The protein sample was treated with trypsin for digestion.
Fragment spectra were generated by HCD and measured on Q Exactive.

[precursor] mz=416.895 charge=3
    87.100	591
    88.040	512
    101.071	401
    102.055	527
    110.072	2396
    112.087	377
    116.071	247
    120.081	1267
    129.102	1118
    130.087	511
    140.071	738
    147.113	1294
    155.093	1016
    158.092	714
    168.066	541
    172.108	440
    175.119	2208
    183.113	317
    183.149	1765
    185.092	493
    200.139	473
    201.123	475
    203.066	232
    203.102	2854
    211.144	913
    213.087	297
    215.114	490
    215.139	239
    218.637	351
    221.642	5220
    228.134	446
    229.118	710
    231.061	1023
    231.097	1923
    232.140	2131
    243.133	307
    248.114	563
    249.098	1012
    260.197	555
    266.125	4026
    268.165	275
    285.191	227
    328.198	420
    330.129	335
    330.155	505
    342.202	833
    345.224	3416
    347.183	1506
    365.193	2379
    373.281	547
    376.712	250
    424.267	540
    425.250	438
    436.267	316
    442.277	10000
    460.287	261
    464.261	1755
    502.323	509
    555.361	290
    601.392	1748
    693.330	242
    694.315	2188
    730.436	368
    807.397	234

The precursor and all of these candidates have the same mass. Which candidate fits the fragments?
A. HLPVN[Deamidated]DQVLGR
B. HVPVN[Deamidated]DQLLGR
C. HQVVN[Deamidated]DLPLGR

It's C: HQVVN[Deamidated]DLPLGR. For the b and y ions, the match counts are 3 for A, 3 for B and 11 for C.

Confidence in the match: strong
Ion assignments: 175.119 = y1, 232.140 = y2, 345.224 = y3, 442.277 = y4, 221.642 = y4^2, 555.361 = y5, 266.125 = b2, 365.193 = b3, 464.261 = b4, 694.315 = b6, 807.397 = b7, 158.092 = y1-NH3, 215.114 = y2-NH3, 328.198 = y3-NH3, 424.267 = y4-H2O, 425.250 = y4-NH3, 248.114 = b2-H2O, 249.098 = b2-NH3, 347.183 = b3-H2O, 436.267 = a4, 183.149 = internal LP-CO, 200.139 = internal QV-CO, 201.123 = internal DL-CO, 203.066 = internal N[Deamidated]D-CO, 211.144 = internal LP, 228.134 = internal QV, 229.118 = internal DL, 231.061 = internal N[Deamidated]D, 268.165 = internal PLG, 330.129 = internal VN[Deamidated]D, 88.040 = immonium D, 101.071 = immonium Q, 110.072 = immonium H, 112.087 = immonium R-NH3